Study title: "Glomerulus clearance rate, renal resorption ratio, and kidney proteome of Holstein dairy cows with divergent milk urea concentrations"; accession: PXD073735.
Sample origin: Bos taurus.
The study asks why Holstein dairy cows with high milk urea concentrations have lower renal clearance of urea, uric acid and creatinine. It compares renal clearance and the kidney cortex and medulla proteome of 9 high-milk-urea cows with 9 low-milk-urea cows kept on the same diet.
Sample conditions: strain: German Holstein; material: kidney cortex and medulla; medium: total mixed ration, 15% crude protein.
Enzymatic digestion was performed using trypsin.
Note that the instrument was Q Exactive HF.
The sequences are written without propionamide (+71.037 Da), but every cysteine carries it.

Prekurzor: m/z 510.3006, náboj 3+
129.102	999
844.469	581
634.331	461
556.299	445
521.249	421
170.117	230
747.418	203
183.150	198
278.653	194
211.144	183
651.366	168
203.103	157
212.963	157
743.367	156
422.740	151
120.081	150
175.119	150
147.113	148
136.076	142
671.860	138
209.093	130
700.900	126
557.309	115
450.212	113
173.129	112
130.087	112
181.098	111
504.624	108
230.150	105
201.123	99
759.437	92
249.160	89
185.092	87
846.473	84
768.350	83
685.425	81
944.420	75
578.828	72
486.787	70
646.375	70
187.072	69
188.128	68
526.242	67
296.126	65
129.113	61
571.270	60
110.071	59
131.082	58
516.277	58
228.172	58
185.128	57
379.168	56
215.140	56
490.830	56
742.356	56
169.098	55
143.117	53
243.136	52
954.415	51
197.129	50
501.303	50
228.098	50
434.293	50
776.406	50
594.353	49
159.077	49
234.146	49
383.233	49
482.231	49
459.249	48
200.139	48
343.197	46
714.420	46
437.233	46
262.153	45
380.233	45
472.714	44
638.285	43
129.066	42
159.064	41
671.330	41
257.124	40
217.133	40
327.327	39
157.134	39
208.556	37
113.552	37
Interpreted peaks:
| m/z | ion |
|---|---|
| 844.469 | y7 |
| 634.331 | y5 |
| 521.249 | y4 |
| 747.418 | y6 |
| 211.144 | b2-NH3 |
| 651.366 | y11^2 |
| 422.740 | y7^2 |
| 175.119 | y1 |
| 700.900 | y12^2 |
| 450.212 | y3 |
| 504.624 | prec-NH3^3 |
| 685.425 | b6 |
| 486.787 | y8^2 |
| 129.113 | imm. R |
| 228.172 | b2 |
| 383.233 | b7-NH3^2 |
| 343.197 | b3 |
Best candidate: KVDLTKPLIATCR (confidence 99%)
Modifications: only the fixed ones
Calculated mass: 1527.8807 Da
Precursor mass error: -0.5 ppm
Share of listed intensity explained: 31%
Bond coverage: 10 of 12
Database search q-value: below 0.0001
Taxon: Bos taurus
Precursor neutral mass: 1527.880 Da
Stretches of unproven order: L4-T5, T11-C12
Probably co-isolated: QPSASLSDADPFHR (3+, m/z 509.91): y3 459.249, y4 556.299, y5 671.330, y8 944.420